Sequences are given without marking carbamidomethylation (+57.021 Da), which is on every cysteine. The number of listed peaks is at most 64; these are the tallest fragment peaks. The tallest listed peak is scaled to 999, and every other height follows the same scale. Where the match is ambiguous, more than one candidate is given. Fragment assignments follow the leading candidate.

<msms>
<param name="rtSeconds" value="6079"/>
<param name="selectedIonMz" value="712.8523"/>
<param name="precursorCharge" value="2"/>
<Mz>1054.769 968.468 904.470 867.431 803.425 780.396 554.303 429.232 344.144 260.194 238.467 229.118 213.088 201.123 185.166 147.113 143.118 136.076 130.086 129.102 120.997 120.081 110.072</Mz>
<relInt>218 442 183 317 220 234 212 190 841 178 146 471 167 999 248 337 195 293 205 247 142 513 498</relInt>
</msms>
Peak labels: 147.113 y1, 260.194 y2, 554.303 y4, 780.396 y6, 867.431 y7, 968.468 y8, 229.118 b2, 344.144 b3, 129.102 y1-18, 130.086 y1-17, 803.425 y7-64, 201.123 a2, 120.081 imm F
Assignment: DIDITSPEFM(ox)IK - secure, 99%
Chemical formula: C63H101N13O22S | Bond coverage: 8 of 11 | Source protein: AHNAK nucleoprotein (Ahnak, E9Q616) | Location: 173-184 | Order taken from the database: D1-I2, P7-E8, F9-M10

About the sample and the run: The sample material stems from Mus musculus. The proteins were cleaved with trypsin. Mass spectrometer: Q Exactive. Fragmentation method: HCD.